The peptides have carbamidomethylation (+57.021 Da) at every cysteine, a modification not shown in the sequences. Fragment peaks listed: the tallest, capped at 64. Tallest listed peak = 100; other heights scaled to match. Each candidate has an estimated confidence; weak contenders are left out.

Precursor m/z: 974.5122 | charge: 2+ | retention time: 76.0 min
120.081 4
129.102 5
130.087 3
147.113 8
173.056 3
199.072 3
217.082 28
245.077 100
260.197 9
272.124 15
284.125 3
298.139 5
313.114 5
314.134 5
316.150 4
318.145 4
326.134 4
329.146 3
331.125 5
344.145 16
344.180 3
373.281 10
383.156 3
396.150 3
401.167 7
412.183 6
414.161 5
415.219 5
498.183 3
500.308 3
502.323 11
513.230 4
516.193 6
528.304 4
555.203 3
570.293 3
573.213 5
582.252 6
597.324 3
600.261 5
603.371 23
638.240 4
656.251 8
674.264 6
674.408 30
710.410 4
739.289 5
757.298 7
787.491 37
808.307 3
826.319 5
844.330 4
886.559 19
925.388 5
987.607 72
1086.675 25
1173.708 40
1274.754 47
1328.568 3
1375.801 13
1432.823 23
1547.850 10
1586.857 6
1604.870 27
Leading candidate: DEVGDGTTSVTVLATELLK
P(correct): 0.99
Other contenders: none
Modified residues: none
Cleavages seen: 17 of 18
Neutral mass: 1947.010 Da
Order not shown by the fragments: D1-E2
Fragment matches: 129.10 y1-H2O, 130.09 y1-NH3, 147.11 y1, 173.06 internal GD, 217.08 a2, 245.08 b2, 260.20 y2, 272.12 internal VGD, 316.15 a3, 326.13 b3-H2O, 329.15 internal VGDG, 331.13 internal GDGT, 344.15 b3, 344.18 internal TEL, 373.28 y3, 383.16 b4-H2O, 401.17 b4, 415.22 internal LATE, 498.18 b5-H2O, 502.32 y4, 516.19 b5, 555.20 b6-H2O, 573.21 b6, 603.37 y5, 656.25 b7-H2O, 674.26 b7, 674.41 y6, 757.30 b8-H2O, 787.49 y7, 844.33 b9-H2O, 886.56 y8, 987.61 y9, 1086.68 y10, 1173.71 y11, 1274.75 y12, 1375.80 y13, 1432.82 y14, 1547.85 y15, 1586.86 y16-H2O, 1604.87 y16

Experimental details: In terms of species, the sample is from Actinia fragacea. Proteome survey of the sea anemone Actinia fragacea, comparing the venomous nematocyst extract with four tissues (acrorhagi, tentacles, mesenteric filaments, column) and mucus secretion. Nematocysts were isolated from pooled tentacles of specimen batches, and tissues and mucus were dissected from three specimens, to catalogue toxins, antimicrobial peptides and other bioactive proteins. Experimental condition: extract: SDT buffer protein extract, trypsin digest. Protein digestion was performed with trypsin. Tandem mass spectra were obtained on Q Exactive HF by means of HCD fragmentation.